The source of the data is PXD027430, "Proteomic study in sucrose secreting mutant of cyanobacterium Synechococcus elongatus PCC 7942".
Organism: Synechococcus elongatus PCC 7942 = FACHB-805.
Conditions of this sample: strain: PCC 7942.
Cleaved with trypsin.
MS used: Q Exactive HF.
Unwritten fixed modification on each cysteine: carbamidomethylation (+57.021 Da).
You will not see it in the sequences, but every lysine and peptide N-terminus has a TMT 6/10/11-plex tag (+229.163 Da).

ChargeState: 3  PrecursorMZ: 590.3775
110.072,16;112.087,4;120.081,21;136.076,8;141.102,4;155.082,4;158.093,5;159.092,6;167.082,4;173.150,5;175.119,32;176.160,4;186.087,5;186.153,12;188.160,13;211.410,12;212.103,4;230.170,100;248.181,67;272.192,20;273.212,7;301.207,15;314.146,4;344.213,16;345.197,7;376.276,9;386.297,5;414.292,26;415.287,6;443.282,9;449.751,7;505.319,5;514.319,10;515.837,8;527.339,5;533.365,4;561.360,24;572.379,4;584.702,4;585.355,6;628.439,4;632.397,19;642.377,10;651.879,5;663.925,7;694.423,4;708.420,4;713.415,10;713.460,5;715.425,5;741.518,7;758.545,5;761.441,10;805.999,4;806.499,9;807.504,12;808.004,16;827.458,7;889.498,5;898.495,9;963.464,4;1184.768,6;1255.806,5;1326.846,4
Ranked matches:
1. NVAAGANAILLKR: 0.99
Calculated monoisotopic mass: 1768.1089 Da
Bonds covered: 10 of 12
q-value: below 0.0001
Observed mass: 1768.111 Da
Order taken from the database: L10-K12
Annotated peaks:
imm(R-NH3) 112.087
y1-NH3 158.093
y1 175.119
whole tag 230.170
int(AGAN) 314.146
b1 344.213
a2 415.287
b2 443.282
b3 514.319
precursor-NH3+++ 584.702
b4 585.355
y3-NH3 628.439
b5 642.377
y11++ 663.925
b6 713.415
y12++ 713.460
y4-NH3 741.518
y4 758.545
b7 827.458
b8 898.495
y9 1184.768
y10 1255.806
y11 1326.846